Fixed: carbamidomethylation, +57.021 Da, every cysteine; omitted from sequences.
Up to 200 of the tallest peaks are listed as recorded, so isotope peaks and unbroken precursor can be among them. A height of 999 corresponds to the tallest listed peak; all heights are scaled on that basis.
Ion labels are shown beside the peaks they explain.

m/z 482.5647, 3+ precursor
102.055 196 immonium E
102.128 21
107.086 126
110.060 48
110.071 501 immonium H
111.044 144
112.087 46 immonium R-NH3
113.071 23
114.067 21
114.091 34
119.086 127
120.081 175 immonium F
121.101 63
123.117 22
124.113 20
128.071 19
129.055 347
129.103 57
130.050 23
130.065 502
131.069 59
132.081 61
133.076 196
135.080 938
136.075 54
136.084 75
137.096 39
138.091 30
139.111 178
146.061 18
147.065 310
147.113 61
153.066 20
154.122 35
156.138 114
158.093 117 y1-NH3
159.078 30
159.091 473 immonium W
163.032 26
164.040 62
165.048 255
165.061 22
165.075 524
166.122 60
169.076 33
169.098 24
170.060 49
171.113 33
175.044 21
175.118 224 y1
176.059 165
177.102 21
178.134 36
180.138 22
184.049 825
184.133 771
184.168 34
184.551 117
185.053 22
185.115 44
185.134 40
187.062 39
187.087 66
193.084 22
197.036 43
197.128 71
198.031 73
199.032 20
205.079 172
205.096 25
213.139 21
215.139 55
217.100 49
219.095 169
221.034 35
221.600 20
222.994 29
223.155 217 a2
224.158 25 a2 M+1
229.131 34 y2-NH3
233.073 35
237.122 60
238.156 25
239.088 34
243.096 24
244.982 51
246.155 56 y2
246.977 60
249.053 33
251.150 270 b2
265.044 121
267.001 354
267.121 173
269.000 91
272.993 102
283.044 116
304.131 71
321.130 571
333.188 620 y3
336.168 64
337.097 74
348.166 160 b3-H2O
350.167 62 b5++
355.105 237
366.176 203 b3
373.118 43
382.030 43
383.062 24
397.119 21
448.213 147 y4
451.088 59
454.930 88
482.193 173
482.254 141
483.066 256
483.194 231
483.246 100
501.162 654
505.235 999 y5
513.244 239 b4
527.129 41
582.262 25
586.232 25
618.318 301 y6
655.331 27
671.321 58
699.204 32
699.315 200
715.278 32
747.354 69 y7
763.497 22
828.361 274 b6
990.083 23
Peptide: HIDFWELGDSAR
Confidence in the match: almost certain, 99%
Other possibilities: n/a
Modified residues: none
Elemental formula: C65H92N18O20
Calculated monoisotopic mass: 1444.6735 Da
Precursor mass error: -0.9 ppm
Intensity explained: 30%
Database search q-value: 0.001
Protein match: Alpha-mannosidase (DASC09_052720, A0AAV5QSU6)
Residues: 227-238
Observed mass: 1444.672 Da

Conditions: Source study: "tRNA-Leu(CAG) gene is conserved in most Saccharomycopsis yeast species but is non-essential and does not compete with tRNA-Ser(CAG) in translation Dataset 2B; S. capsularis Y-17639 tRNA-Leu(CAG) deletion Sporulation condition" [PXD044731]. The sample originates from Saccharomycopsis capsularis. Sample details: strain: NRRL Y-17639; genotype: tRNA-Leu(CAG) deletion; material: cells; treatment: sporulation condition; medium: YM agar; time: 24 days at 25 °C. Protease: trypsin. MS instrument: Q Exactive. The software merged each recognised isotope cluster into one peak at charge 1.